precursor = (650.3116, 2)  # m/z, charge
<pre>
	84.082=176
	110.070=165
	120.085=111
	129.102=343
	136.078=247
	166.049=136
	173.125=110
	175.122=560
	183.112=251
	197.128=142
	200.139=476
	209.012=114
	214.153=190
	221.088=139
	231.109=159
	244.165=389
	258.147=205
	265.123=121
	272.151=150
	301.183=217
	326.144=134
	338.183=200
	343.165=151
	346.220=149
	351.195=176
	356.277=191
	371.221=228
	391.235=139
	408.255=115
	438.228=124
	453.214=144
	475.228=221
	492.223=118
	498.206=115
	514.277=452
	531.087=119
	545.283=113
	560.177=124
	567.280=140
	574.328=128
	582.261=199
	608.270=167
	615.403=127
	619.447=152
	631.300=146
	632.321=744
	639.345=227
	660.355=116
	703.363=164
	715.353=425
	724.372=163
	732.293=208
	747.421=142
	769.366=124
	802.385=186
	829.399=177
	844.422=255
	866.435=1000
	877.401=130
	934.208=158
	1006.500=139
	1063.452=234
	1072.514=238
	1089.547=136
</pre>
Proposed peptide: QVDLESNPQNR
Posterior probability: 0.98
Monoisotopic mass: 1298.6215 Da
Explained intensity: 19%
Bond coverage: 5 of 10
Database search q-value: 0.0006
Protein: Probable helicase with zinc finger domain (HELZ, P42694)
Location: 1306-1316
Neutral mass: 1298.609 Da
Residues the ladder does not order: Q1-V2, L4-E5, S6-N7, P8-N10
Fragment assignments:
<pre>
	84.082=176 [?]
	110.070=165 [?]
	120.085=111 [?]
	129.102=343 [?]
	136.078=247 [?]
	166.049=136 [?]
	173.125=110 [?]
	175.122=560 [y1]
	183.112=251 [?]
	197.128=142 [?]
	200.139=476 [a2]
	209.012=114 [?]
	214.153=190 [?]
	221.088=139 [?]
	231.109=159 [?]
	244.165=389 [?]
	258.147=205 [?]
	265.123=121 [?]
	272.151=150 [?]
	301.183=217 [?]
	326.144=134 [b3-NH3]
	338.183=200 [?]
	343.165=151 [b3]
	346.220=149 [?]
	351.195=176 [?]
	356.277=191 [?]
	371.221=228 [?]
	391.235=139 [?]
	408.255=115 [?]
	438.228=124 [?]
	453.214=144 [?]
	475.228=221 [?]
	492.223=118 [?]
	498.206=115 [?]
	514.277=452 [y4]
	531.087=119 [?]
	545.283=113 [?]
	560.177=124 [?]
	567.280=140 [b5-H2O]
	574.328=128 [?]
	582.261=199 [?]
	608.270=167 [?]
	615.403=127 [?]
	619.447=152 [?]
	631.300=146 [?]
	632.321=744 [?]
	639.345=227 [?]
	660.355=116 [?]
	703.363=164 [?]
	715.353=425 [y6]
	724.372=163 [?]
	732.293=208 [?]
	747.421=142 [?]
	769.366=124 [?]
	802.385=186 [?]
	829.399=177 [?]
	844.422=255 [?]
	866.435=1000 [?]
	877.401=130 [?]
	934.208=158 [?]
	1006.500=139 [?]
	1063.452=234 [?]
	1072.514=238 [y9]
	1089.547=136 [?]
</pre>

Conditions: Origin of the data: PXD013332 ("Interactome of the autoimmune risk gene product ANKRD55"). The material is from Homo sapiens. The proteins were cleaved with trypsin. The fragments were produced by CID.